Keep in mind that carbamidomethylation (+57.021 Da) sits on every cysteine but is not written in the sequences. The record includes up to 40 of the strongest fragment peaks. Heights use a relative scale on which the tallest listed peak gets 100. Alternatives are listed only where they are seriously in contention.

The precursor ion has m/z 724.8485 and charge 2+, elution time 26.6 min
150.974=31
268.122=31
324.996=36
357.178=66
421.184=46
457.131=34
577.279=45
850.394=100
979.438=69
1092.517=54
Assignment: IGGELELCGVNCK - good
Formula: C59H101N17O21S2
Theoretical neutral mass: 1447.6799 Da
Intensity explained: 74%
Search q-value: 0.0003
Peak assignments:
ion	m/z
b4	357.18
y3	421.18
y5	577.28
y7	850.39
y8	979.44
y9	1092.52

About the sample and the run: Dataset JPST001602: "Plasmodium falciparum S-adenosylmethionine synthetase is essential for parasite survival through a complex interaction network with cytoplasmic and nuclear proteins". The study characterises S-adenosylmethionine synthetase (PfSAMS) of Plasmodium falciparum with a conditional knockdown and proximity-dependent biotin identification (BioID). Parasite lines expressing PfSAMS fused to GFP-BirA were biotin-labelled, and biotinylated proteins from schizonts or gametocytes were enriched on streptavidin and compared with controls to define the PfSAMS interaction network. Experimental condition: organism: Plasmodium falciparum; strain: NF54; extract: streptavidin pull-down of biotinylated proteins; method: nanoLC-MS/MS Orbitrap Exploris 480 DDA positive mode. The digest was prepared with trypsin. These are HCD spectra.